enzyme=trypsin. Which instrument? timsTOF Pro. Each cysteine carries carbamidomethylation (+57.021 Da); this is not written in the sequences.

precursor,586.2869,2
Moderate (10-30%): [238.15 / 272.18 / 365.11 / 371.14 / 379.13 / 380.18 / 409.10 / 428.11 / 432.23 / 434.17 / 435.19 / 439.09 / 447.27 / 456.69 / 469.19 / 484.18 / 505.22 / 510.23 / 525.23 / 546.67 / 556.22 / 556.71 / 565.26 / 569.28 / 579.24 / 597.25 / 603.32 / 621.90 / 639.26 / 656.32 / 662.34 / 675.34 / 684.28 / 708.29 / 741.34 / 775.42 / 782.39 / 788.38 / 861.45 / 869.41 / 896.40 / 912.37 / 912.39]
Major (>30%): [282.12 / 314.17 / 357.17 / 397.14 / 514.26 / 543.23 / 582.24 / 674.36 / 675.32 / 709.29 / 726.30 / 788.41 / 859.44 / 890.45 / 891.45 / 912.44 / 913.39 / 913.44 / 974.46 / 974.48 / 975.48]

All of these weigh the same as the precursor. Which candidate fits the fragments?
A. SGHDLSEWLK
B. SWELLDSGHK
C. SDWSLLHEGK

A fits best. Matches among the b and y ions: 11 for A, 0 for B and 0 for C.

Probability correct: 99%
Peak identities:
* 662.34 = y5
* 775.42 = y6
* 890.45 = y7
* 514.26 = y8^2
* 282.12 = b3
* 397.14 = b4
* 510.23 = b5
* 597.25 = b6
* 726.30 = b7
* 912.39 = b8
* 456.69 = b8^2
* 379.13 = b4-H2O
* 579.24 = b6-H2O
* 708.29 = b7-H2O